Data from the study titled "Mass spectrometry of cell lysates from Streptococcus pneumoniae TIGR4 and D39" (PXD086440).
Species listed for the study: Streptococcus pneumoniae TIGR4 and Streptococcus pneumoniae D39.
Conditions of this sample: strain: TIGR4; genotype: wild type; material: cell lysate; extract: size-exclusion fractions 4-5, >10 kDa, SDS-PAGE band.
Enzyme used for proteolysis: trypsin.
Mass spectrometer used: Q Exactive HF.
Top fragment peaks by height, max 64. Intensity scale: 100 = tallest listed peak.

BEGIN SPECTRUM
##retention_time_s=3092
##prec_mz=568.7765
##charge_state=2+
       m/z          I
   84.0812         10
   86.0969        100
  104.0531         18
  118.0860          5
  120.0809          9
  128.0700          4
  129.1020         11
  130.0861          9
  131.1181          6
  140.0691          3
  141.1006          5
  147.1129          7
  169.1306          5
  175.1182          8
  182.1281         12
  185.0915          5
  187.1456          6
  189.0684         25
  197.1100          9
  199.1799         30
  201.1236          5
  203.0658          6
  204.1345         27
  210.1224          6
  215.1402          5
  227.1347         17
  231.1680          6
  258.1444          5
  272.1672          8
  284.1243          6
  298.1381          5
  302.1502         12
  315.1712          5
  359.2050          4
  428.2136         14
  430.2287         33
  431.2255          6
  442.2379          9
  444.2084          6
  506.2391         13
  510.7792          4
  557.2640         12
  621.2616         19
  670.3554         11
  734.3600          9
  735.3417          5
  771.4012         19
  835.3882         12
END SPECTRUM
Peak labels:
175.1182,y1 +R
272.1672,y2 +P
359.2050,y3 +S
506.2391,y4 +M(+15.99)
621.2616,y5 +D
734.3600,y6 +L
835.3882,y7 +T
189.0684,b2 +MG
302.1502,b3 +L
442.2379,y4-CH4SO
557.2640,y5-CH4SO
771.4012,y7-CH4SO
86.0969,immonium L/I
104.0531,immonium M
Peptide call: MGLTLDM(+15.99)SPR
Assignment confidence: very high, 99%
PTMs: oxidation on M7 | Formula: C46H81N13O16S2 | Mass error: +1.7 ppm | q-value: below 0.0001 | Taxon: Streptococcus pneumoniae | Order not shown by the fragments: M1-G2